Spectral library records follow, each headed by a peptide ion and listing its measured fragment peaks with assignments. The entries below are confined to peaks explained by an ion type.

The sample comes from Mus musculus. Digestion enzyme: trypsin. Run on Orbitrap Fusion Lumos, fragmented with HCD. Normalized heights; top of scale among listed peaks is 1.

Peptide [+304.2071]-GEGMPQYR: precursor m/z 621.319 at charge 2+
	pico 136.076 intens. 0.19 immonium Y
	pico 158.093 intens. 0.14 y1-NH3
	pico 175.119 intens. 0.61 y1
	pico 305.215 intens. 0.16 intact tag
	pico 321.156 intens. 0.24 y2-NH3
	pico 338.183 intens. 0.12 y2
	pico 389.182 intens. 0.27 int(PQY)
	pico 449.218 intens. 0.07 y3-NH3
	pico 491.278 intens. 0.14 b2
	pico 546.268 intens. 0.80 y4-NH3
	pico 548.300 intens. 0.52 b3
	pico 563.294 intens. 0.48 y4
	pico 651.346 intens. 0.40 a4
	pico 679.341 intens. 1.00 b4
	pico 751.357 intens. 0.85 y6
	pico 880.399 intens. 0.08 y7
	pico 904.451 intens. 0.21 b6
Confidence: almost certain, 99%